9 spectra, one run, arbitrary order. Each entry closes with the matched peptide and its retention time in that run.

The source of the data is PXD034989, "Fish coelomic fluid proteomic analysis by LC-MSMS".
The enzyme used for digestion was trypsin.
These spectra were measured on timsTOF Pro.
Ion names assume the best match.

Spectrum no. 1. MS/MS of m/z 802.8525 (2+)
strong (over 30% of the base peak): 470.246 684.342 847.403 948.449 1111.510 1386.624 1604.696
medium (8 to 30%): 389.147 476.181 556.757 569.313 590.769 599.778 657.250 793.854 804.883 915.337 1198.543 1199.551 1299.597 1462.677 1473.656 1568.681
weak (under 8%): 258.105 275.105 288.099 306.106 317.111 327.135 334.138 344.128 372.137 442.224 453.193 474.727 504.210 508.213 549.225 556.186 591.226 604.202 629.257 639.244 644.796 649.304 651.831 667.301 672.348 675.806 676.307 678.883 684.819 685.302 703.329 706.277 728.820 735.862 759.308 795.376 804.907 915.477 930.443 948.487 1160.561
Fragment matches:
470.246 y4
569.313 y5
684.342 y6
847.403 y7
948.449 y8
474.727 y8²⁺
1111.510 y9
1198.543 y10
599.778 y10²⁺
1299.597 y11
1386.624 y12
1473.656 y13
657.250 b6
930.443 y8-H2O
590.769 y10-H2O²⁺
685.302 y12-NH3²⁺
728.820 y13-NH3²⁺
288.099 b3-H2O
389.147 b4-H2O
476.181 b5-H2O
639.244 b6-H2O
629.257 a6
793.854 precursor-H2O²⁺
1604.696 precursor
453.193 internal-TSYT
Top hit: MSSTSYTYDVHTGR
Confidence in the match: firm
Elution time: 24.6 minutes

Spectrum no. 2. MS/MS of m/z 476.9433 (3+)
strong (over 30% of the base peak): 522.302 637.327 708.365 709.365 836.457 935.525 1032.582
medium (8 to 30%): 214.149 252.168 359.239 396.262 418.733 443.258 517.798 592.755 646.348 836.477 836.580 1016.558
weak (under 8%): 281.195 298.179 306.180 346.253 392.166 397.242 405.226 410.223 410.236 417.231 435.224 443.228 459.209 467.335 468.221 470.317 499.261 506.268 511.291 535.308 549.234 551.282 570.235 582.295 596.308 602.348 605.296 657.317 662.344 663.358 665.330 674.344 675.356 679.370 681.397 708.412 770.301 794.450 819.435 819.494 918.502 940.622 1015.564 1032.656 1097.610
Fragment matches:
359.239 y3
522.302 y4
637.327 y5
708.365 y6
836.457 y7
418.733 y7²⁺
935.525 y8
1032.582 y9
443.258 y12³⁺
298.179 b3
397.242 b4
819.435 y7-NH3
410.223 y7-NH3²⁺
918.502 y8-NH3
396.262 internal-PVKA
674.344 internal-PVKADY
Top hit: TPVVPVKADYLAR
Confidence in the match: firm
Elution time: 46.3 minutes

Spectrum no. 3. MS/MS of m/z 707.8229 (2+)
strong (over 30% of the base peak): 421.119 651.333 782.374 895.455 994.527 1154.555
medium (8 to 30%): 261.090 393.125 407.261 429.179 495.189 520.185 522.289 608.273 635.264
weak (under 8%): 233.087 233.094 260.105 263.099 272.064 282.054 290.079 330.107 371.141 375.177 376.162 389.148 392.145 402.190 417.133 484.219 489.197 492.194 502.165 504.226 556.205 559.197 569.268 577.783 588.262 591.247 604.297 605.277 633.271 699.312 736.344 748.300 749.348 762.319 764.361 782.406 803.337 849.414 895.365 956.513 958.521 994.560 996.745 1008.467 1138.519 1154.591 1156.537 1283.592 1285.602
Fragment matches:
407.261 y3
522.289 y4
651.333 y5
782.374 y6
895.455 y7
994.527 y8
1154.555 y9
577.783 y9²⁺
1283.592 y10
261.090 b2
421.119 b3
520.185 b4
633.271 b5
764.361 y6-H2O
569.268 y9-NH3²⁺
233.094 a2
393.125 a3
492.194 a4
605.277 a5
699.312 precursor-NH3²⁺
260.105 internal-C[+57.0215]V
263.099 internal-DF
290.079 internal-EC[+57.0215]
389.148 internal-EC[+57.0215]V
392.145 internal-EDF
489.197 internal-LMED
504.226 internal-C[+57.0215]VLM
Top hit: MEC[+57.0215]VLMEDFLK
Confidence in the match: firm
Elution time: 80.3 minutes

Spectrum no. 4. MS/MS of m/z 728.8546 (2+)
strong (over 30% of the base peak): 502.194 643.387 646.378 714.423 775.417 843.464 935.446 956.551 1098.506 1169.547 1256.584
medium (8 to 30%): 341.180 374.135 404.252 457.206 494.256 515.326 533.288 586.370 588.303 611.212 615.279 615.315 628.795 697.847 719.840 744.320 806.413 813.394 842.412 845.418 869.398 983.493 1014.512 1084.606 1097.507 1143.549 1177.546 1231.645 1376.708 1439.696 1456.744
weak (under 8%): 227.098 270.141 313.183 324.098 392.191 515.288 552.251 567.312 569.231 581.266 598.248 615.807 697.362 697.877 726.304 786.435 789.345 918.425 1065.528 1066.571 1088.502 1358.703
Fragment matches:
404.252 y4
533.288 y5
646.378 y6
775.417 y7
935.446 y8
1098.506 y9
1169.547 y10
1256.584 y11
628.795 y11²⁺
515.288 y5-H2O
918.425 y8-NH3
270.141 b3-H2O
341.180 b4-H2O
719.840 precursor-H2O²⁺
Top hit: SLSAYC[+57.0215]EIESGIK
Confidence in the match: firm
Elution time: 55.3 minutes

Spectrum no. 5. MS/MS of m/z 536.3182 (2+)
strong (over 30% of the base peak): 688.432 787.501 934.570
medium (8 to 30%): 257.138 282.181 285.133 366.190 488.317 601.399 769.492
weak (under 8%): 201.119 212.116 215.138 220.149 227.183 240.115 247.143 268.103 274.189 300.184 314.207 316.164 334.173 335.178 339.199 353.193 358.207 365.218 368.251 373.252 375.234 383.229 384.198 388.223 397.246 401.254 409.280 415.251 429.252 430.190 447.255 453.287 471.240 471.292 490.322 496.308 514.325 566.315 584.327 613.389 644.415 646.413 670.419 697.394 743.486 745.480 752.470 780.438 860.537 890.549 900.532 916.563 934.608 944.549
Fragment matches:
274.189 y2
375.234 y3
488.317 y4
601.399 y5
688.432 y6
787.501 y7
934.570 y8
285.133 b2
384.198 b3
471.240 b4
584.327 b5
697.394 b6
358.207 y3-NH3
471.292 y4-NH3
670.419 y6-H2O
769.492 y7-H2O
916.563 y8-H2O
366.190 b3-H2O
566.315 b5-H2O
780.438 b7-H2O
257.138 a2
215.138 internal-LT
247.143 internal-FV
314.207 internal-SLL
316.164 internal-FVS-H2O
334.173 internal-FVS
415.251 internal-SLLT
Top hit: HFVSLLTVR
Confidence in the match: firm
Elution time: 47.4 minutes

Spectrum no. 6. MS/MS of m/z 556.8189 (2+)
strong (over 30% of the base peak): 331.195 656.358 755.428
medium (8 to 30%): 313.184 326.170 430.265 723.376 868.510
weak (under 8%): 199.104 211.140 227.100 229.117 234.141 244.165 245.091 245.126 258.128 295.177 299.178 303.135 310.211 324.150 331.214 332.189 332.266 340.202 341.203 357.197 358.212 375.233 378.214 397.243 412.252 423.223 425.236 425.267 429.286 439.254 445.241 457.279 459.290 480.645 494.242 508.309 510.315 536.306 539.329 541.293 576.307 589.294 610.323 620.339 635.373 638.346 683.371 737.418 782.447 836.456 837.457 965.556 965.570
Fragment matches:
234.141 y2
331.195 y3
430.265 y4
656.358 y6
755.428 y7
378.214 y7²⁺
868.510 y8
965.570 y9
245.126 b2
358.212 b3
457.279 b4
683.371 b6
782.447 b7
313.184 y3-H2O
412.252 y4-H2O
541.293 y5-H2O
638.346 y6-H2O
737.418 y7-H2O
340.202 b3-H2O
429.286 a4
227.100 internal-PE
229.117 internal-EV
310.211 internal-PIV
326.170 internal-VPE
423.223 internal-PEVP
425.236 internal-VPEV
439.254 internal-IVPE
536.306 internal-PIVPE
635.373 internal-PIVPEV
Top hit: FPIVPEVPSK
Confidence in the match: firm
Elution time: 59.3 minutes

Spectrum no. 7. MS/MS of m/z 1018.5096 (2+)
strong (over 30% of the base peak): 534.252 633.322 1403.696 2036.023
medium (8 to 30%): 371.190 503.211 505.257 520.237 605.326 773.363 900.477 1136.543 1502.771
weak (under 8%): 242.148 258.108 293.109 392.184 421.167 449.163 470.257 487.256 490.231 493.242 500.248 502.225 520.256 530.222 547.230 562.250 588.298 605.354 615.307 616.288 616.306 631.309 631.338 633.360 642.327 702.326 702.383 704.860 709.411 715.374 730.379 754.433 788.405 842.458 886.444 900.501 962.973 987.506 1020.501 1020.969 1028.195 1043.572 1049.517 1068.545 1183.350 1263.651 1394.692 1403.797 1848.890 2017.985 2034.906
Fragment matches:
642.327 y5
773.363 y6
886.444 y7
1049.517 y8
1136.543 y9
1403.696 y12
1502.771 y13
242.148 b2
371.190 b3
534.252 b4
633.322 b5
730.379 b6
900.477 b8
987.506 b9
1263.651 b11
1394.692 b12
615.307 b5-H2O
616.306 b5-NH3
605.326 a5
702.383 a6
258.108 internal-QE
293.109 internal-EY
421.167 internal-QEY
520.237 internal-QEYV
631.338 internal-PGISYI
Top hit: IQEYVPGISYIMGFYQK
Confidence in the match: firm
Elution time: 93.7 minutes

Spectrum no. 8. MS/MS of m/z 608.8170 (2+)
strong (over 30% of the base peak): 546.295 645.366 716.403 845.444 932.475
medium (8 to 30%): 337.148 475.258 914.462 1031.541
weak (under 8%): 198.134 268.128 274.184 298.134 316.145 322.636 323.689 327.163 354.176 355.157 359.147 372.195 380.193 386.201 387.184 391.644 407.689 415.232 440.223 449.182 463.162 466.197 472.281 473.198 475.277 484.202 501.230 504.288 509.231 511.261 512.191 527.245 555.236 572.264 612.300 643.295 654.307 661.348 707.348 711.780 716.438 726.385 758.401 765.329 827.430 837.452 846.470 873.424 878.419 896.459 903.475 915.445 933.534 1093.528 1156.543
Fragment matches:
274.184 y2
475.258 y4
546.295 y5
645.366 y6
716.403 y7
845.444 y8
932.475 y9
1031.541 y10
501.230 b5
572.264 b6
827.430 y8-H2O
914.462 y9-H2O
915.445 y9-NH3
268.128 b3-NH3
354.176 b4-H2O
355.157 b4-NH3
484.202 b5-NH3
555.236 b6-NH3
654.307 b7-NH3
387.184 internal-VSEA
Top hit: ANVSEAVANSVR
Confidence in the match: firm
Elution time: 29.1 minutes

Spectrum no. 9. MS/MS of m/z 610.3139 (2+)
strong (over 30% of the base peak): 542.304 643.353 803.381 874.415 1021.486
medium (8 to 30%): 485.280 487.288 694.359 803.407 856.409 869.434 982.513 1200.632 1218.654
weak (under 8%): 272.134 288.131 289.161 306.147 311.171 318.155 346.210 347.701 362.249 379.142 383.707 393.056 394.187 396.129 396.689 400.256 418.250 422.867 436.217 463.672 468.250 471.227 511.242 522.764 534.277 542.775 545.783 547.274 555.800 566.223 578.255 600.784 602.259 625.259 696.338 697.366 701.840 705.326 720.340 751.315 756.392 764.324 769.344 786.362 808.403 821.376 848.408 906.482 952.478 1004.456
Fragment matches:
289.161 y2
485.280 y4
542.304 y5
643.353 y6
803.381 y7
874.415 y8
1021.486 y9
511.242 y9²⁺
346.210 b3
272.134 y2-NH3
468.250 y4-NH3
786.362 y7-NH3
856.409 y8-H2O
1004.456 y9-NH3
311.171 internal-PVN
379.142 internal-FAC[+57.0215]
Top hit: VVFAC[+57.0215]TGPVNR
Confidence in the match: firm
Elution time: 35.5 minutes